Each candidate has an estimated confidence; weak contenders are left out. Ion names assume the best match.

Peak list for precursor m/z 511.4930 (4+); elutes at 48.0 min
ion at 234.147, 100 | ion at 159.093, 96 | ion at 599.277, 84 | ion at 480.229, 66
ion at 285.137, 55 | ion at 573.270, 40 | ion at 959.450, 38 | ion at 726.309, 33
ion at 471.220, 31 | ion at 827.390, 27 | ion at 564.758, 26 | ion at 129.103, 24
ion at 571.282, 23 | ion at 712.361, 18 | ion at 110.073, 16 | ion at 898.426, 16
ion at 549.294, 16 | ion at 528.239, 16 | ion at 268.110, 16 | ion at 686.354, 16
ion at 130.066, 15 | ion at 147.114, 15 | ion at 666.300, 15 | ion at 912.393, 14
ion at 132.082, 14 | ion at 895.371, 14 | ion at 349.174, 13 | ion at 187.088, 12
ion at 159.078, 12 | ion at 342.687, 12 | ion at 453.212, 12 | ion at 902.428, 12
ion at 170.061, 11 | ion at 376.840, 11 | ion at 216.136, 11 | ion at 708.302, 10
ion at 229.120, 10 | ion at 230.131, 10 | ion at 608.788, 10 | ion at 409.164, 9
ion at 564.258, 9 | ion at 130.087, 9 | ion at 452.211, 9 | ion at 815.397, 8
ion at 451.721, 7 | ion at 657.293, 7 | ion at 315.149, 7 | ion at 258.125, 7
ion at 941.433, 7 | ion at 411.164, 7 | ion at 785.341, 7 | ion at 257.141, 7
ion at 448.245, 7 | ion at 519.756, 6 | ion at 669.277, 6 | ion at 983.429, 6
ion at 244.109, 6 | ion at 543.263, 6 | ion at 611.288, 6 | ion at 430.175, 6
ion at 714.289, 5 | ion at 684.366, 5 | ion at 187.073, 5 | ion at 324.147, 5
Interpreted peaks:
Imm-H	110.07
y1-H2O	129.10
y1-NH3	130.09
y1	147.11
internal DA-CO	159.08
Imm-W	159.09
internal DA	187.07
y2-H2O	216.14
internal ID	229.12
internal AW-CO	230.13
y2	234.15
internal WG	244.11
a2	257.14
internal AW	258.13
b2	285.14
internal WGA	315.15
internal HW	324.15
y3	349.17
internal GSEH	411.16
internal DAWG	430.18
y4	448.25
y8^2	451.72
internal HWGA	452.21
internal HTVD	453.21
b3	471.22
y9^2	480.23
b4	528.24
y5	549.29
y10-H2O^2	564.26
y10-NH3^2	564.76
a5	571.28
y10^2	573.27
b5	599.28
y11^2	608.79
y12-H2O^2	657.29
y12^2	666.30
a6	684.37
y6	686.35
b6	712.36
y7	815.40
b7	827.39
b8	898.43
y8	902.43
y9-H2O	941.43
y9	959.45
Matches:
* FHWGAIDAWGSEHTVDSK - 99%
Modifications: none | Calculated mass: 2041.9282 Da | Error: +7.2 ppm | Matched intensity: 81% | Backbone bonds with an ion: 16 of 17 | Residues the ladder does not order: F1-H2

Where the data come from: Organism of origin: Homo sapiens. Note that fragmentation was by HCD.